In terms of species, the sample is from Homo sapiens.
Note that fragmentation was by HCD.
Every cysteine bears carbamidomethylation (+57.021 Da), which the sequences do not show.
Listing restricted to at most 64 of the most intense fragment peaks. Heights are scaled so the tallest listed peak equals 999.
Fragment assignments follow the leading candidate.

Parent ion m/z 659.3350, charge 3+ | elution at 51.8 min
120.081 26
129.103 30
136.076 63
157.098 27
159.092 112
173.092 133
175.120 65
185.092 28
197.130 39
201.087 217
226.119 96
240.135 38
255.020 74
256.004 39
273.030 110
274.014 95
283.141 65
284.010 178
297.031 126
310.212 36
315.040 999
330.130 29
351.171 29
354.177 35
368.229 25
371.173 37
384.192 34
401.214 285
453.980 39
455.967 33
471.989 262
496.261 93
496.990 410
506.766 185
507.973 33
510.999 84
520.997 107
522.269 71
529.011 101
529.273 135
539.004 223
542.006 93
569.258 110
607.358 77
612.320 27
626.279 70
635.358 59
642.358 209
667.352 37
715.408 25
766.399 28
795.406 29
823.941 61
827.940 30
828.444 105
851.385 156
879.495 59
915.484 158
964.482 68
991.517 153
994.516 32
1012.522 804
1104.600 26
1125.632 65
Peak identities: 175.12 = y1 +R | 401.21 = y3 +PE | 529.27 = y4 +Q | 642.36 = y5 +L | 828.44 = y6 +W | 1012.52 = y8 +PS | 506.77 = y8(2+) | 823.94 = y15(2+) | 201.09 = b2 +AE | 330.13 = b3 +E | 569.26 = b6 +PAA | 626.28 = b7 +G | 851.39 = b9 +PQ | 964.48 = b10 +L | 384.19 = y3-NH3 | 994.52 = y8-H2O | 667.35 = y11-NH3(2+) | 766.40 = y14-H2O(2+) | 173.09 = a2 | 157.10 = internal PS-CO | 185.09 = internal PS | 226.12 = internal PQ | 240.14 = internal PAA | 283.14 = internal GPQ | 354.18 = internal AGPQ | 371.17 = internal PSW | 522.27 = internal PAAGPQ | 612.32 = internal PSWLQ | 159.09 = imm. W
Best match: AEEPAAGPQLPSWLQPER - 99%
Formula: C88H134N24O28
Monoisotopic mass: 1974.9799 Da
Explained intensity: 45%
Backbone bonds with an ion: 11 of 17
Source protein: Protein Mis18-beta (OIP5, O43482)
Protein positions: 57-74
Stretches of unproven order: A1-E2, P4-A6, P8-Q9, P11-S12, P16-E17